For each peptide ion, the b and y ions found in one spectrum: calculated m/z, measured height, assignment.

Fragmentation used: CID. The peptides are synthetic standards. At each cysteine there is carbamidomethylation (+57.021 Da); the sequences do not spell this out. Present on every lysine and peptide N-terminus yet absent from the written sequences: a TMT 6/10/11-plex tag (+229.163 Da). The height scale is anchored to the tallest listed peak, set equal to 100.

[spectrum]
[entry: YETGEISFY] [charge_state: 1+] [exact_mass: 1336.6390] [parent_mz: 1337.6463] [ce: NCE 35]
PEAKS
393.234, 3 "b1"
522.276, 16 "b2"
623.324, 11 "b3"
680.345, 13 "b4"
809.388, 100 "b5"
922.472, 76 "b6"
1009.504, 54 "b7"
1156.572, 38 "b8"

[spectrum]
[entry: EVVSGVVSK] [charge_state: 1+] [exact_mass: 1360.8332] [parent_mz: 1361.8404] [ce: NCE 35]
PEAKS
458.281, 21 "b2"
463.308, 33 "y2"
557.350, 31 "b3"
562.376, 31 "y3"
644.382, 24 "b4"
661.445, 8 "y4"
701.403, 62 "b5"
718.466, 28 "y5"
800.472, 100 "b6"
805.498, 58 "y6"
899.540, 96 "b7"
904.567, 34 "y7"
986.572, 41 "b8"
1003.635, 60 "y8"

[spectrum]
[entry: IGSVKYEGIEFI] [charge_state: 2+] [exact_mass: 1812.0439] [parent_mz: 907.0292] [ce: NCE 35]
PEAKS
343.254, 3 "b1"
400.276, 3 "b2"
487.308, 5 "b3"
521.297, 2 "y4"
553.852, 3 "b6++"
578.318, 1 "y5"
586.376, 4 "b4"
614.345, 1 "y8++"
618.374, 24 "b7++"
646.884, 20 "b8++"
703.426, 40 "b9++"
707.361, 2 "y6"
735.906, 6 "y11++"
767.948, 100 "b10++"
841.482, 57 "b11++"
870.424, 26 "y7"
943.634, 5 "b5"
1106.697, 5 "b6"
1227.682, 9 "y8"
1235.740, 3 "b7"
1292.761, 3 "b8"
1405.846, 6 "b9"
1413.783, 1 "y10"
1470.804, 12 "y11"

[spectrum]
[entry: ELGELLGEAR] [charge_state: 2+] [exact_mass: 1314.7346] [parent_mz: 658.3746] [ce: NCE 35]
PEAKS
246.156, 66 "y2"
359.213, 42 "b1"
375.199, 1 "y3"
432.220, 8 "y4"
472.297, 24 "b2"
529.318, 22 "b3"
545.304, 10 "y5"
771.445, 50 "b5"
787.431, 6 "y7"
844.452, 36 "y8"
884.529, 40 "b6"
941.551, 20 "b7"
957.536, 45 "y9"
1070.593, 100 "b8"
1141.630, 19 "b9"

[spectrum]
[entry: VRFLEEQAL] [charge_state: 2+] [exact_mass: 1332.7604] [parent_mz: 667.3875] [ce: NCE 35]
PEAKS
203.139, 2 "y2"
329.239, 3 "b1"
373.250, 2 "b4++"
437.771, 25 "b5++"
485.340, 4 "b2"
502.292, 43 "b6++"
503.272, 16 "y8++"
566.322, 100 "b7++"
589.283, 3 "y5"
601.840, 91 "b8++"
632.408, 3 "b3"
702.367, 2 "y6"
745.492, 5 "b4"
874.535, 11 "b5"
1003.577, 14 "b6"
1005.536, 5 "y8"
1131.636, 11 "b7"
1202.673, 3 "b8"

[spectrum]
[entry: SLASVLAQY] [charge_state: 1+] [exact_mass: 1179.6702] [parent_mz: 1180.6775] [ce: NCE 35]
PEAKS
430.286, 7 "b2"
501.323, 22 "b3"
588.355, 41 "b4"
687.424, 68 "b5"
800.508, 94 "b6"
871.545, 91 "b7"
999.604, 100 "b8"

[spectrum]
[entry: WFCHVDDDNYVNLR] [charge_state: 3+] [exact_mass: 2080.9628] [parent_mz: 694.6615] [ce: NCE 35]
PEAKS
288.203, 3 "y2"
402.246, 12 "y3"
430.707, 100 "b4++"
447.227, 2 "y7++"
480.242, 47 "b5++"
501.314, 23 "y4"
504.741, 4 "y8++"
537.755, 33 "b6++"
562.254, 3 "y9++"
563.318, 13 "b2"
595.269, 46 "b7++"
611.789, 12 "y10++"
652.782, 45 "b8++"
664.378, 23 "y5"
680.318, 17 "y11++"
709.803, 25 "b9++"
723.349, 59 "b3"
760.333, 5 "y12++"
778.421, 31 "y6"
791.335, 29 "b10++"
833.868, 4 "y13++"
840.869, 8 "b11++"
860.407, 31 "b4"
893.448, 22 "y7"
897.891, 11 "b12++"
959.476, 3 "b5"
1008.474, 22 "y8"
1074.503, 1 "b6"
1123.501, 77 "y9"
1222.570, 21 "y10"

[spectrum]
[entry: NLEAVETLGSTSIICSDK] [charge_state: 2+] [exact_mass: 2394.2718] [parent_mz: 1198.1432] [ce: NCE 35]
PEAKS
344.213, 5 "b1"
376.276, 29 "y1"
457.297, 13 "b2"
491.303, 4 "y2"
578.335, 14 "y3"
586.340, 51 "b3"
657.377, 53 "b4"
738.365, 36 "y4"
755.903, 3 "y12++"
756.445, 50 "b5"
851.449, 43 "y5"
885.488, 60 "b6"
964.534, 12 "y6"
969.998, 12 "y16++"
986.536, 38 "b7"
1051.566, 30 "y7"
1099.620, 25 "b8"
1152.613, 32 "y8"
1156.641, 26 "b9"
1239.645, 25 "y9"
1243.673, 12 "b10"
1296.667, 100 "y10"
1344.721, 3 "b11"
1409.751, 28 "y11"
1431.753, 3 "b12"
1510.798, 42 "y12"
1544.837, 3 "b13"
1639.841, 40 "y13"
1657.921, 16 "b14"
1738.909, 16 "y14"
1809.947, 19 "y15"
1817.952, 4 "b15"
1904.984, 2 "b16"
1938.989, 8 "y16"

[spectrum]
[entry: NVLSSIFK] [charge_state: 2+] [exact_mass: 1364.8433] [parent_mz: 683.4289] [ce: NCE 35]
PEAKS
344.213, 58 "b1"
376.276, 36 "y1"
443.282, 78 "b2"
523.344, 81 "y2"
556.366, 75 "b3"
636.428, 28 "y3"
643.398, 35 "b4"
723.460, 43 "y4"
730.430, 25 "b5"
810.492, 100 "y5"
843.514, 32 "b6"
923.576, 95 "y6"
990.582, 25 "b7"
1022.645, 29 "y7"

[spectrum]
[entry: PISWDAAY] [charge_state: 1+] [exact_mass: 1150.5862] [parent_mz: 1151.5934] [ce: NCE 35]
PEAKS
440.307, 10 "b2"
527.339, 11 "b3"
713.418, 7 "b4"
828.445, 100 "b5"
899.482, 48 "b6"
970.520, 57 "b7"

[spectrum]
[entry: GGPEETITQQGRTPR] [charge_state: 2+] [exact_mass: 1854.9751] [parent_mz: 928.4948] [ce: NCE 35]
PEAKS
272.172, 12 "y2"
287.192, 6 "b1"
344.213, 19 "b2"
373.219, 12 "y3"
529.320, 6 "y4"
570.308, 94 "b4"
579.323, 6 "y10++"
586.342, 12 "y5"
643.844, 31 "y11++"
699.351, 100 "b5"
714.401, 12 "y6"
742.389, 38 "b12++"
756.892, 19 "y13++"
785.403, 38 "y14++"
792.913, 31 "b13++"
800.399, 50 "b6"
841.439, 100 "b14++"
842.459, 38 "y7"
913.483, 31 "b7"
943.507, 12 "y8"
1014.531, 19 "b8"
1056.591, 31 "y9"
1142.589, 25 "b9"
1157.639, 62 "y10"
1270.648, 38 "b10"
1286.681, 38 "y11"
1327.669, 12 "b11"
1483.770, 19 "b12"
1584.818, 12 "b13"
1681.871, 19 "b14"